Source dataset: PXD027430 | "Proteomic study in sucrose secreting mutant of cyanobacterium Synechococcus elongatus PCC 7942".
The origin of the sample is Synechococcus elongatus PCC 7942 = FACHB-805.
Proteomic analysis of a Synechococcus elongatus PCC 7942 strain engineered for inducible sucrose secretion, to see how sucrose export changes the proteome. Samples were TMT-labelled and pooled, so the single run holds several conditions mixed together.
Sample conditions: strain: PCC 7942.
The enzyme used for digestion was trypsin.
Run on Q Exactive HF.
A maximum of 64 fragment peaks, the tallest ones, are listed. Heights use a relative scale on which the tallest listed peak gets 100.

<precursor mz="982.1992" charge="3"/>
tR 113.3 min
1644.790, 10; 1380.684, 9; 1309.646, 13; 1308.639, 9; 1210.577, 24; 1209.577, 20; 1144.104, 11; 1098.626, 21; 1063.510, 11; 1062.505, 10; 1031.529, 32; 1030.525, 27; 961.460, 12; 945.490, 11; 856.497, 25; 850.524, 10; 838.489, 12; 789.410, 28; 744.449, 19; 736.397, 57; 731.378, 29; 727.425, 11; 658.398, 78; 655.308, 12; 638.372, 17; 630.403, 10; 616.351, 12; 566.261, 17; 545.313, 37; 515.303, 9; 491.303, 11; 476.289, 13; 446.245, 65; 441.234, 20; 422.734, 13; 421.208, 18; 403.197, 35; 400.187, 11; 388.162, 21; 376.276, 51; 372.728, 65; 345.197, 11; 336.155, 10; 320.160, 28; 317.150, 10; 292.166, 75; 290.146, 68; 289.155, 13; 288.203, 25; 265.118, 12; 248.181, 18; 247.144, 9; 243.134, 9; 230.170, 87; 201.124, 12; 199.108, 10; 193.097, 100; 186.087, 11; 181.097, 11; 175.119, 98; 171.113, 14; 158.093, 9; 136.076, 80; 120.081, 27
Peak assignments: 175.119 -> y1+; 630.403 -> y5+; 744.449 -> y6+; 372.728 -> y6++; 736.397 -> y13++; 1144.104 -> y20++; 446.245 -> b2+; 545.313 -> b3+; 658.398 -> b4+; 856.497 -> b6+; 1098.626 -> b8+; 158.093 -> y1-NH3+; 727.425 -> y6-NH3+; 838.489 -> b6-H2O+; 441.234 -> internal PTIE; 120.081 -> imm(F); 230.170 -> cleaved tag
Plausible peptides:
1. (+229.16)-TDVLPTIELFDGIAEELDNVSLRR (prob. 90%)
Precursor error: +0.1 ppm
Matched intensity: 39%
Bonds covered: 9 of 23
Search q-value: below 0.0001
Protein: Photosystem II reaction center Psb28 protein (psbW, Q8GIS4)
Species: Synechococcus elongatus
Precursor neutral mass: 2943.576 Da